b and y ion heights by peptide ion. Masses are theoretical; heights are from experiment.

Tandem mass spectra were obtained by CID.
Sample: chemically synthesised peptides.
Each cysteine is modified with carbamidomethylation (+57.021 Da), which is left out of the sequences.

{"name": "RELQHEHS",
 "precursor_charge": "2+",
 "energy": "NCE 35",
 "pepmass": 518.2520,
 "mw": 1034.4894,
 "data": [[509.210, 100, "y4+"], [465.731, 50, "b7++"], [793.395, 24, "b6+"], [664.353, 16, "b5+"], [440.201, 15, "y7++"], [243.109, 11, "y2+"], [527.294, 7, "b4+"], [372.151, 6, "y3+"], [399.235, 3, "b3+"], [332.680, 1, "b5++"], [397.201, 1, "b6++"], [879.396, 1, "y7+"]]}

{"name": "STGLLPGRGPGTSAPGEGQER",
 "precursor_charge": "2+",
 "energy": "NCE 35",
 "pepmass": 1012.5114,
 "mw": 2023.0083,
 "data": [[1535.781, 100, "b17+"], [1242.571, 54, "y13+"], [772.358, 42, "y7+"], [489.242, 32, "y4+"], [776.877, 31, "y16++"], [1252.664, 31, "b14+"], [1849.904, 29, "b20+"], [782.452, 27, "b8+"], [968.995, 24, "y20++"], [768.394, 19, "b17++"], [930.428, 19, "y9+"], [1185.549, 19, "y12+"], [675.306, 14, "y6+"], [843.396, 12, "y8+"], [918.472, 12, "y19++"], [925.456, 12, "b20++"], [1181.627, 10, "b13+"], [839.473, 8, "b9+"], [860.934, 7, "b19++"], [936.526, 7, "b10+"], [472.277, 5, "b5+"], [699.840, 5, "y14++"], [728.350, 5, "y15++"], [796.905, 5, "b18++"], [833.419, 5, "y17++"], [889.961, 5, "y18++"], [1088.497, 5, "y11+"], [1094.595, 5, "b12+"], [1592.803, 5, "b18+"], [593.278, 3, "y12++"], [1031.475, 3, "y10+"], [1349.717, 3, "b15+"], [1406.739, 3, "b16+"], [1552.746, 3, "y16+"], [1720.861, 3, "b19+"], [359.193, 2, "b4+"], [432.220, 2, "y3+"], [569.329, 2, "b6+"]]}

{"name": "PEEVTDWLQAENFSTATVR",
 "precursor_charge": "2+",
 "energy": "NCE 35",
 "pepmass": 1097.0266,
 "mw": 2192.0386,
 "data": [[1223.601, 100, "y11+"], [1024.506, 83, "y9+"], [1336.686, 71, "y12+"], [895.463, 70, "y8+"], [1522.765, 57, "y13+"], [671.288, 43, "b6+"], [970.452, 36, "b8+"], [634.352, 33, "y6+"], [857.368, 31, "b7+"], [781.420, 30, "y7+"], [1298.590, 24, "b11+"], [1169.547, 21, "b10+"], [455.214, 19, "b4+"], [1637.792, 19, "y14+"], [1738.839, 19, "y15+"], [547.320, 14, "y5+"], [356.145, 13, "b3+"], [1559.701, 13, "b13+"], [375.235, 11, "y3+"], [446.272, 10, "y4+"], [1412.633, 9, "b12+"], [556.261, 8, "b5+"], [983.979, 6, "y17++"], [1048.500, 6, "y18++"], [1818.818, 6, "b16+"], [548.275, 5, "y10++"], [1747.781, 5, "b15+"], [919.458, 4, "y16++"], [1646.733, 4, "b14+"], [668.846, 3, "y12++"], [1837.908, 3, "y16+"], [612.304, 2, "y11++"], [1919.866, 2, "b17+"], [1966.950, 2, "y17+"], [512.757, 1, "y9++"], [819.400, 1, "y14++"], [1098.510, 1, "b9+"]]}

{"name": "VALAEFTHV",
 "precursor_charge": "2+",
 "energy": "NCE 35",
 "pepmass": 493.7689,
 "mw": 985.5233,
 "data": [[816.425, 100, "y7+"], [703.341, 84, "y6+"], [408.716, 80, "y7++"], [435.229, 65, "b8++"], [632.304, 60, "y5+"], [484.277, 30, "b5+"], [503.261, 25, "y4+"], [171.113, 23, "b2+"], [284.197, 23, "b3+"], [355.234, 18, "b4+"], [356.193, 14, "y3+"], [255.145, 10, "y2+"], [887.462, 10, "y8+"], [869.452, 9, "b8+"], [444.235, 6, "y8++"], [631.345, 6, "b6+"], [732.393, 5, "b7+"]]}

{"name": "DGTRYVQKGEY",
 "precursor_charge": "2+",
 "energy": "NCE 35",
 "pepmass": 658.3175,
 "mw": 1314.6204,
 "data": [[600.804, 100, "y10++"], [820.395, 33, "b7+"], [567.781, 31, "b10++"], [948.490, 18, "b8+"], [692.336, 13, "b6+"], [496.240, 11, "y4+"], [593.268, 7, "b5+"], [503.259, 6, "b9++"], [572.293, 5, "y9++"], [624.299, 3, "y5+"], [430.204, 2, "b4+"], [474.749, 2, "b8++"], [886.430, 2, "y7+"], [1005.511, 2, "b9+"], [297.138, 1, "b5++"], [368.145, 1, "y3+"], [443.719, 1, "y7++"], [521.769, 1, "y8++"], [723.367, 1, "y6+"]]}

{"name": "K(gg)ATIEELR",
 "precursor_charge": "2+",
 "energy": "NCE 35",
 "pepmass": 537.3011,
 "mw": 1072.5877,
 "data": [[760.420, 100, "y6+"], [528.314, 79, "b4+"], [314.182, 38, "b2+"], [659.372, 28, "y5+"], [546.288, 25, "y4+"], [415.230, 15, "b3+"], [288.203, 13, "y2+"], [417.246, 13, "y3+"], [831.457, 10, "y7+"], [786.399, 8, "b6+"], [657.357, 5, "b5+"], [899.483, 5, "b7+"], [175.119, 4, "y1+"], [416.232, 3, "y7++"], [450.245, 2, "b7++"]]}

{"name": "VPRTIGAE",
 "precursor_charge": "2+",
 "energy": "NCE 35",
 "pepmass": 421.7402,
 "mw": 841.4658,
 "data": [[372.206, 100, "y7++"], [695.420, 92, "b7+"], [148.060, 46, "y1+"], [567.361, 38, "b5+"], [743.405, 37, "y7+"], [624.383, 23, "b6+"], [646.352, 19, "y6+"], [348.214, 14, "b7++"], [219.098, 13, "y2+"], [276.119, 12, "y3+"], [353.230, 6, "b3+"], [389.203, 5, "y4+"], [197.128, 4, "b2+"], [454.277, 4, "b4+"], [490.251, 4, "y5+"]]}

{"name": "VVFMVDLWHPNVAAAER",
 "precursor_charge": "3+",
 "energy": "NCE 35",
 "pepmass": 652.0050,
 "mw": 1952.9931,
 "data": [[878.435, 100, "y15++"], [739.381, 27, "y13++"], [689.847, 22, "y12++"], [804.901, 20, "y14++"], [576.321, 17, "b5+"], [482.752, 10, "y9++"], [691.348, 6, "b6+"], [346.213, 4, "b3+"], [632.333, 4, "y11++"], [199.144, 3, "b2+"], [477.253, 3, "b4+"], [990.512, 3, "b8+"], [414.222, 2, "y8++"], [827.437, 2, "y8+"], [927.970, 1, "y16++"]]}

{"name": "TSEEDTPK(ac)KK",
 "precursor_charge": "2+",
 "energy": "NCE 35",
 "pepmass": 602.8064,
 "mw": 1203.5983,
 "data": [[643.414, 100, "y5+"], [542.366, 83, "y4+"], [758.441, 78, "y6+"], [552.283, 74, "y9++"], [508.767, 65, "y8++"], [562.199, 61, "b5+"], [887.483, 55, "y7+"], [1016.526, 32, "y8+"], [318.130, 23, "b3+"], [444.245, 19, "y7++"], [1058.500, 15, "b9+"], [447.172, 12, "b4+"], [445.313, 11, "y3+"], [529.754, 11, "b9++"], [189.087, 10, "b2+"], [275.208, 10, "y2+"], [322.211, 10, "y5++"], [930.405, 9, "b8+"], [663.247, 8, "b6+"], [379.724, 4, "y6++"], [760.300, 4, "b7+"], [1103.558, 2, "y9+"]]}

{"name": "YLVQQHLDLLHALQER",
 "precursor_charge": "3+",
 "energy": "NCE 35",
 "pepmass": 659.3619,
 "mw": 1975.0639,
 "data": [[850.466, 100, "y14++"], [800.931, 31, "y13++"], [616.341, 26, "y5+"], [377.204, 22, "y6++"], [672.873, 21, "y11++"], [753.400, 18, "y6+"], [545.304, 15, "y4+"], [736.902, 14, "y12++"], [277.155, 13, "b2+"], [716.391, 13, "b12++"], [490.288, 12, "y8++"], [680.872, 12, "b11++"], [997.510, 9, "b8+"], [547.801, 7, "y9++"], [1223.678, 7, "b10+"], [604.343, 6, "y10++"], [901.483, 6, "b15++"], [432.220, 5, "y3+"], [555.801, 5, "b9++"], [907.008, 5, "y15++"], [866.484, 4, "y7+"], [979.568, 4, "y8+"], [1094.595, 4, "y9+"], [376.223, 3, "b3+"], [433.746, 3, "y7++"], [632.340, 3, "b5+"], [769.399, 3, "b6+"], [882.483, 3, "b7+"], [1110.594, 3, "b9+"], [304.162, 2, "y2+"], [499.259, 2, "b8++"], [504.282, 2, "b4+"], [772.933, 2, "b13++"], [836.962, 2, "b14++"], [1207.679, 2, "y10+"]]}

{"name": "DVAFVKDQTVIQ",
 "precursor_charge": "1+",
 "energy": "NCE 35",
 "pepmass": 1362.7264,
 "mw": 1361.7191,
 "data": [[1216.657, 100, "b11+"], [1103.573, 49, "b10+"], [775.398, 37, "b7+"], [903.457, 23, "b8+"], [831.457, 18, "y7+"], [1004.505, 16, "b9+"], [532.277, 15, "b5+"], [930.525, 14, "y8+"], [1247.699, 13, "y11+"], [660.372, 10, "b6+"], [433.208, 9, "b4+"], [1148.631, 8, "y10+"], [1077.594, 6, "y9+"]]}